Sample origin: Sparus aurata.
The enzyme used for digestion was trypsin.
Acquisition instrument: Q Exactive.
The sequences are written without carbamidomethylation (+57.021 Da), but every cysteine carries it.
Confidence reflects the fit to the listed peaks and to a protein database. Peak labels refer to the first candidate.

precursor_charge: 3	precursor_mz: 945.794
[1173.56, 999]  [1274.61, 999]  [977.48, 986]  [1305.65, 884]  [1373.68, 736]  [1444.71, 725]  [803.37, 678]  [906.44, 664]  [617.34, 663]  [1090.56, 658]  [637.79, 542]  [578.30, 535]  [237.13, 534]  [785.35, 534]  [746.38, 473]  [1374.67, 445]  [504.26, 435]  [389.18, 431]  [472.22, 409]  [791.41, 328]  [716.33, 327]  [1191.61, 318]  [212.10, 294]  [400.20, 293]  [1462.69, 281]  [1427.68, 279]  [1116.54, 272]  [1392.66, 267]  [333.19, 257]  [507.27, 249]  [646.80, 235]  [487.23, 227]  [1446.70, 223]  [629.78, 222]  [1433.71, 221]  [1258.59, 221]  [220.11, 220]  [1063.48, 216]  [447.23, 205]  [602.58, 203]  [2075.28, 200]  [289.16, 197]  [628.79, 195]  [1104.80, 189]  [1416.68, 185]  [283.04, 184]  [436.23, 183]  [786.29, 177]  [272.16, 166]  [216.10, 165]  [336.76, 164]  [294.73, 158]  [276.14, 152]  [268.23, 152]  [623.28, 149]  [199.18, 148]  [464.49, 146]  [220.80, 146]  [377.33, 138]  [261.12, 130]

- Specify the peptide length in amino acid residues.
  It contains 25 residues.

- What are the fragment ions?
  216.10 [QS internal]; 237.13 [b2+]; 261.12 [PY internal]; 272.16 [TVA internal]; 333.19 [y2+]; 389.18 [PYQ internal]; 400.20 [b3+]; 447.23 [y3+]; 487.23 [b4+]; 504.26 [y4+]; 617.34 [y5+]; 637.79 [b11-H2O++]; 646.80 [b11++]; 716.33 [b6+]; 746.38 [y6+]; 785.35 [b7-H2O+]; 803.37 [b7+]; 1063.48 [b9+]; 1116.54 [y9+]; 1173.56 [y10+]; 1274.61 [y11+]; 1373.68 [y12+]; 1427.68 [y13-NH3+]; 1444.71 [y13+]; 1462.69 [b13+]

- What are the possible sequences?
  VHYSTQSPYQTVAVTGNQQELGNWK 99%

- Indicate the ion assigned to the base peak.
  The peak at m/z 1173.56 is y10+: the last 10 residues (GNQQELGNWK), charge 1+.

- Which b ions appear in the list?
  b2, b3, b4, b6, b7, b9, b11 and b13.

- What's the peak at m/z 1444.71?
  Identity of m/z 1444.71: y13+ - the last 13 residues (AVTGNQQELGNWK), charge 1+.